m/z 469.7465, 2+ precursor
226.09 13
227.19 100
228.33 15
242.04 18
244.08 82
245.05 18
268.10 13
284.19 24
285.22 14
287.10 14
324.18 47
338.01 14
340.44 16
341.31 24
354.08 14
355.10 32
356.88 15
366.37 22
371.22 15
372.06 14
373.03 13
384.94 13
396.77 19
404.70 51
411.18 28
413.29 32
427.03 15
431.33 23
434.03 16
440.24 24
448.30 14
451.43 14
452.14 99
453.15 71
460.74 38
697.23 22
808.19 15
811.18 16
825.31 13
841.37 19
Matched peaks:
284.19: y2 +HK
431.33: y3 +F
697.23: y5 +EH
825.31: y6 +Q
242.04: b2 +IQ
371.22: b3 +E
354.08: b3-NH3
413.29: y6++ or y3-H2O
460.74: precursor-H2O++
Assignment: IQEHFHK
Confidence in the match: strong
Next best: none in contention
Modified residues: none
Error: +1.5 ppm
Share of listed intensity explained: 18%
Organism: Bacillus subtilis
Neutral mass: 937.478 Da

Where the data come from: The sample under study is from Bacillus subtilis subsp. subtilis NCIB 3610 = ATCC 6051 = DSM 10. Experimental condition: strain: NCIB 3610; material: pellicle biofilm cells; time: 28 h. Protein cleavage by trypsin. Ion dissociation was performed by HCD. Expect fragment mass errors of up to 0.5 m/z.